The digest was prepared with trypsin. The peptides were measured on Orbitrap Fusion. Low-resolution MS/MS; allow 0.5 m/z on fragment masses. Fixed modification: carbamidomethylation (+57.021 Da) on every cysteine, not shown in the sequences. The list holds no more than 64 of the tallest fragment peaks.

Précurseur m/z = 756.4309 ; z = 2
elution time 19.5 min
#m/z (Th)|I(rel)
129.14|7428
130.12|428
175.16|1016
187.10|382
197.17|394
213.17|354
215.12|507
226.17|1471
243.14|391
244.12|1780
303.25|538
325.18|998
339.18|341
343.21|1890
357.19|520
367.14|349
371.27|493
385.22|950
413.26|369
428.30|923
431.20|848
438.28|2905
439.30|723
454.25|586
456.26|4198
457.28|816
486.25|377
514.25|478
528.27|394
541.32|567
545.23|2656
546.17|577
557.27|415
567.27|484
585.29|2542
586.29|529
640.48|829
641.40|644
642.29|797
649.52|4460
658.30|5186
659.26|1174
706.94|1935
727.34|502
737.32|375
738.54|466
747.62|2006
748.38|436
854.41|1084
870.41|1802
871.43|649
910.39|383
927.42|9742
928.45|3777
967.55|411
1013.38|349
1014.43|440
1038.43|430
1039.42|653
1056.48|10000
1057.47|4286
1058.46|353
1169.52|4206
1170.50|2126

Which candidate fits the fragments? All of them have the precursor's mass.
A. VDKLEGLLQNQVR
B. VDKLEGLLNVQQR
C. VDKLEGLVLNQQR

The answer is C, VDKLEGLVLNQQR. The matched b and y ions number 12 for A, 15 for B and 19 for C.

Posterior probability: 99%
Ions assigned: 175.16 (y1); 187.10 (a2); 197.17 (b2-H2O); 215.12 (b2); 303.25 (y2); 325.18 (b3-H2O); 343.21 (b3); 413.26 (y3-H2O); 428.30 (a4); 431.20 (y3); 438.28 (b4-H2O); 456.26 (b4); 457.28 (b4 isotope); 528.27 (y4-NH3); 545.23 (y4); 546.17 (y4 isotope); 557.27 (a5); 567.27 (b5-H2O); 585.29 (b5); 586.29 (b5 isotope); 640.48 (y11-H2O^2); 642.29 (b6); 649.52 (y11^2); 658.30 (y5); 659.26 (y5 isotope); 706.94 (y12^2); 727.34 (a7); 737.32 (b7-H2O); 747.62 (precursor-H2O^2); 854.41 (b8); 870.41 (y7); 871.43 (y7 isotope); 910.39 (y8-NH3); 927.42 (y8); 928.45 (y8 isotope); 967.55 (b9); 1038.43 (y9-H2O); 1039.42 (y9-NH3); 1056.48 (y9); 1057.47 (y9 isotope); 1169.52 (y10); 1170.50 (y10 isotope)